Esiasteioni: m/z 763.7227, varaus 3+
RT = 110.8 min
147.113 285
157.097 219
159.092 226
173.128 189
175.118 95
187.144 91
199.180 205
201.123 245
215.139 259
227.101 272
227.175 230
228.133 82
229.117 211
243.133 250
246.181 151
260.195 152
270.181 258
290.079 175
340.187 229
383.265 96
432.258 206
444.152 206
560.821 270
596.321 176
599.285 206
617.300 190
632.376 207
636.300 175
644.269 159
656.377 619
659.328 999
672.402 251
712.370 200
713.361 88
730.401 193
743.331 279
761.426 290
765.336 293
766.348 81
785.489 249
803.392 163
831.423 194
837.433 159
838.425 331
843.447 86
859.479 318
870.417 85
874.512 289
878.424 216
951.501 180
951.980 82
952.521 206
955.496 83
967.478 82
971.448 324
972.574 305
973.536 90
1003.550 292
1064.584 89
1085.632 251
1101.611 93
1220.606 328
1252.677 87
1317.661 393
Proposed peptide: LLC[Carbamidomethyl]ETLLEPGC[Carbamidomethyl]Q[Deamidated]LESLWVK
Confidence: 99%
Precursor mass error: +1.3 ppm; Protein: Ribonuclease inhibitor (RNH1, P13489)
Explained peaks: [(147.11, "y1"), (159.09, "imm(W)"), (199.18, "a2"), (227.18, "b2"), (246.18, "y2"), (340.19, "int LEP"), (432.26, "y3"), (444.15, "int EPGC[Carbamidomethyl]"), (599.29, "b5-H2O"), (617.30, "b5"), (632.38, "y5"), (659.33, "y11^2"), (712.37, "b6-H2O"), (761.43, "y6"), (874.51, "y7"), (951.98, "y16^2"), (1003.55, "y8"), (1220.61, "y10"), (1317.66, "y11")]

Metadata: Taxonomy: Homo sapiens. Conditions of this sample: strain: NB4; material: cells; medium: RPMI-1640; method: label-free nanoLC-MS/MS, Q Exactive, Top10 HCD. Proteins were cut into peptides with trypsin. Method used for fragmentation: HCD.